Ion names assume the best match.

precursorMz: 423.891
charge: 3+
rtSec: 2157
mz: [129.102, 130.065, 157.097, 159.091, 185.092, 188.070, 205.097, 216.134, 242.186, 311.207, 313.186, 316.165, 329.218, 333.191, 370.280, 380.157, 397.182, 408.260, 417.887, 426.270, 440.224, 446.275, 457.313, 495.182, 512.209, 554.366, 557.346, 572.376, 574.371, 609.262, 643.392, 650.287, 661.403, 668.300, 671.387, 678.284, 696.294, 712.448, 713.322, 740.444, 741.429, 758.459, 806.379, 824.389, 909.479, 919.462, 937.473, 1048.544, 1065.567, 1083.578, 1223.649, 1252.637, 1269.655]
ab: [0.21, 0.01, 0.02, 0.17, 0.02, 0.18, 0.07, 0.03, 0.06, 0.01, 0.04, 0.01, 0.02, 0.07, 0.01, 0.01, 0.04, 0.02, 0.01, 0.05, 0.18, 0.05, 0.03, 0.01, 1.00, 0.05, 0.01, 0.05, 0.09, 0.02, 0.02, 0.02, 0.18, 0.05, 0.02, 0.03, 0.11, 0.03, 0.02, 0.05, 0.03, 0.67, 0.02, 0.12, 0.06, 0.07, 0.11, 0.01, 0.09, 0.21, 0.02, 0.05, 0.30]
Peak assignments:
205.10  y1
333.19  y2
446.28  y3
574.37  y4
661.40  y5
758.46  y6
397.18  b3
512.21  b4
609.26  b5
696.29  b6
824.39  b7
937.47  b8
1065.57  b9
316.17  y2-NH3
557.35  y4-NH3
643.39  y5-H2O
740.44  y6-H2O
741.43  y6-NH3
380.16  b3-NH3
495.18  b4-NH3
678.28  b6-H2O
806.38  b7-H2O
919.46  b8-H2O
1048.54  b9-NH3
668.30  a6
909.48  a8
417.89  precursor-H2O 3+
1269.66  precursor
157.10  internal PS-CO
185.09  internal PS
216.13  internal SK
242.19  internal KI
311.21  internal SKI-H2O
313.19  internal PSK
329.22  internal SKI
370.28  internal KIK
426.27  internal PSKI
457.31  internal SKIK
554.37  internal PSKIK
159.09  immonium W
Match: (-17.03)-QERDPSKIKW
How sure: 99%
Elemental formula: C57H88N16O17
Monoisotopic mass: 1268.6513 Da
Backbone bonds with an ion: 7 of 9
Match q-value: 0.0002
Protein match: Glyceraldehyde-3-phosphate dehydrogenase (GAPDH, P04406)
Taxon: Homo sapiens
Measured neutral mass: 1268.651 Da

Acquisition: This one is from Homo sapiens. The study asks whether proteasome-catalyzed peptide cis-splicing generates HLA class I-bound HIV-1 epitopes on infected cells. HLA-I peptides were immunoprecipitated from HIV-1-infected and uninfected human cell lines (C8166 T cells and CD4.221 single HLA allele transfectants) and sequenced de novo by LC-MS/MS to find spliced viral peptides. The peptides went into the measurement without being digested by a protease. Mass spectrometer used: Orbitrap Fusion Lumos.